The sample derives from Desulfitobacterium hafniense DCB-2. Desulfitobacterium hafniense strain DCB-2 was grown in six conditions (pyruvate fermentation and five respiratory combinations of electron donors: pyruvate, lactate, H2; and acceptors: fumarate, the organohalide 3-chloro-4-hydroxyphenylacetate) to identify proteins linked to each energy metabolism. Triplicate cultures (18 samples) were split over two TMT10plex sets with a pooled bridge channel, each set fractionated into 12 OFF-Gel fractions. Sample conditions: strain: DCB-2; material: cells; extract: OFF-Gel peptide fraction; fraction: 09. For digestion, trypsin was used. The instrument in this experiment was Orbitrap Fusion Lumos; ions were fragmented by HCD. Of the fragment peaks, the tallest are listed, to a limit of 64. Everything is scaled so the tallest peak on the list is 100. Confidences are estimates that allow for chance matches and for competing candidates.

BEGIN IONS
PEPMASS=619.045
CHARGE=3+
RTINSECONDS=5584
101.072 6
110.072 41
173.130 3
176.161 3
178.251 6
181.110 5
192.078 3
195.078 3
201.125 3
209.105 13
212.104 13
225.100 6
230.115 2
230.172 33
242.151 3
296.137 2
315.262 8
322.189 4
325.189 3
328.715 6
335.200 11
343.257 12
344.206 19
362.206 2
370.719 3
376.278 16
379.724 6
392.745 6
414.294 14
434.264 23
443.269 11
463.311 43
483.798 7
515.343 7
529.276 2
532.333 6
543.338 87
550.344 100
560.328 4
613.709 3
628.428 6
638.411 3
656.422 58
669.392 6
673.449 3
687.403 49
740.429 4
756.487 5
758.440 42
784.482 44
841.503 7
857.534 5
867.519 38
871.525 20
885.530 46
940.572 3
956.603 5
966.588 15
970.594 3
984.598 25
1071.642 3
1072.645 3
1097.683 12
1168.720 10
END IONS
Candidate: [+229.1629]-IAEIQTVIAHSSK[+229.1629]
Chance of being right: 99%
Modified residues: a TMT 6/10/11-plex tag on the N-terminus and a TMT 6/10/11-plex tag on K13 | Formula: C77[13C]8H145N19[15N]2O24 | Matched intensity: 90% | Cleavages seen: 12 of 12 | Precursor neutral mass: 1854.113 Da | Order not shown by the fragments: none
Labelled peaks: {"101.072": "imm Q", "110.072": "imm H", "173.130": "int TV-CO", "181.110": "int AH-CO", "201.125": "int TV", "209.105": "int AH", "212.104": "int QT-H2O", "225.100": "int HS", "230.115": "int QT", "230.172": "whole tag", "242.151": "int IQ", "296.137": "int AHS", "315.262": "a1", "322.189": "int IAH", "335.200": "y4-H2O^2", "343.257": "b1", "344.206": "y4^2", "370.719": "y5-H2O^2", "376.278": "y1", "379.724": "y5^2", "414.294": "b2", "463.311": "y2", "515.343": "a3", "532.333": "y3-H2O", "543.338": "b3", "550.344": "y3", "628.428": "a4", "638.411": "b4-H2O", "656.422": "b4", "669.392": "y4-H2O", "687.403": "y4", "740.429": "b12^2", "756.487": "a5", "758.440": "y5", "784.482": "b5", "857.534": "a6", "867.519": "b6-H2O", "871.525": "y6", "885.530": "b6", "956.603": "a7", "966.588": "b7-H2O", "970.594": "y7", "984.598": "b7", "1071.642": "y8", "1072.645": "y8 iso1", "1097.683": "b8", "1168.720": "b9"}